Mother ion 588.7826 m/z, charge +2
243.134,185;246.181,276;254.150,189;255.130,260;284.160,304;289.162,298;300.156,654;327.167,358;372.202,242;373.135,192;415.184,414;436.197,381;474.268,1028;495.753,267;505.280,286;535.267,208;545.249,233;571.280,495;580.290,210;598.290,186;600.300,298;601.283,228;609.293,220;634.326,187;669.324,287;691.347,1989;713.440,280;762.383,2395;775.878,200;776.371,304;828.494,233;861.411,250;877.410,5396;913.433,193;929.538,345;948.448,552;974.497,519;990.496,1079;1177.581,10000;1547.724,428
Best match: DALDAGEC[Carbamidomethyl]VVK
Estimated probability: 99%
Also possible: none close
Mods: carbamidomethylation on C8
Elemental formula: C48H81N13O19S
Precursor error: +1.2 ppm
Bonds covered: 7 of 10
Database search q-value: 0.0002
Observed mass: 1175.551 Da
Residues the ladder does not order: D1-A2, C8-V9, V10-K11
Identified fragments:
- 246.181: y2
- 300.156: b3
- 373.135: int(DAGE)
- 415.184: b4
- 495.753: y9²⁺
- 505.280: y4
- 634.326: y5
- 691.347: y6
- 762.383: y7
- 877.410: y8
- 990.496: y9

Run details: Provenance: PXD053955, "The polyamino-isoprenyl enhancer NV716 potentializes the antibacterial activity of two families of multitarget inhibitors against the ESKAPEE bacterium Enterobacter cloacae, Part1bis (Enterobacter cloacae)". The sample derives from Enterobacter cloacae. Conditions of this sample: strain: ATCC 23355; material: cell lysate; extract: streptavidin enrichment of click-labelled proteins. Digestion was done with trypsin. The instrument used was Q Exactive Plus. Peaks come from MaxQuant's processed lists, in which most multiply charged fragments are given as 1+.